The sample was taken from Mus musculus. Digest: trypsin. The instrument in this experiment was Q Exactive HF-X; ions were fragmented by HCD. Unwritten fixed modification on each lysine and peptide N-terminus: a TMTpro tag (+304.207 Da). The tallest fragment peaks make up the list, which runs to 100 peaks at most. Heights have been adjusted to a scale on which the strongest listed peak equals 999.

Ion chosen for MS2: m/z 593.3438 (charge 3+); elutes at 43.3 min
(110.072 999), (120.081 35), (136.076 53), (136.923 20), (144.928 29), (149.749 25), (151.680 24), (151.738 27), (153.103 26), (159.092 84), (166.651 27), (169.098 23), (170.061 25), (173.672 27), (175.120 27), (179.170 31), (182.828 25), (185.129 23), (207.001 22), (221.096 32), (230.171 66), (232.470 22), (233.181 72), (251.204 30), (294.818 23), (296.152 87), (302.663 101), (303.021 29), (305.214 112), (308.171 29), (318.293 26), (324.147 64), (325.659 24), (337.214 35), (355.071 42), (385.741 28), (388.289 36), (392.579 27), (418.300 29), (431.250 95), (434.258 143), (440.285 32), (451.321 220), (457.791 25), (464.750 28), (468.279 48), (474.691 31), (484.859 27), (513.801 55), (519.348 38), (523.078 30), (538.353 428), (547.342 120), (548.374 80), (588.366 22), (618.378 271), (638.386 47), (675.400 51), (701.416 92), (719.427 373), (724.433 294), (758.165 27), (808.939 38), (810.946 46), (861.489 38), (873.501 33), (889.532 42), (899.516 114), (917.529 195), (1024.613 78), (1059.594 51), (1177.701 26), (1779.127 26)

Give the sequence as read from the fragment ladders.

The neutral mass is 1777.010 Da for the 3+ precursor at m/z 593.3438.

The y series is read from the C-terminus and starts from water plus a proton (19.018):
y1 451.321: +432.303 = K(+304.21)
y2 538.353: +87.032 = S
y3 724.433: +186.080 = W
y4 861.489: +137.056 = H
y6 1059.594: +198.105 = a gap consistent with P + T
From the last y ion up to MH+: 718.42 = a gap (residues unknown)

Take a proton (1.007) as the start and read the b series from the N-terminus:
b1 434.258: +433.251 = E with the terminal +304.21
b2 547.342: +113.084 = L/I
b3 618.378: +71.036 = A
b4 719.427: +101.049 = T
b6 917.529: +198.102 = a gap consistent with P + T

That gives ELAT(198.102 Da)HWSK; these steps do not settle the rest. Mass does not tell L from I, so L stands for either.

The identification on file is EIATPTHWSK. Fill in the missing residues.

198.102 Da is PT, whose residues add up to 198.100.
Peptide mass: 1777.002 Da (calculated).

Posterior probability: 0.99
Labelled peaks: {"y1": 451.32, "y2": 538.35, "y3": 724.43, "y4": 861.49, "y4^2": 431.25, "y6": 1059.59, "b1": 434.26, "b2": 547.34, "b3": 618.38, "b4": 719.43, "b6": 917.53, "b4-H2O": 701.42, "b6-H2O": 899.52, "a2": 519.35, "a6": 889.53, "int IA": 185.13, "int HW-CO": 296.15, "int HW": 324.15, "immonium H": 110.07, "immonium W": 159.09, "intact tag": 305.21}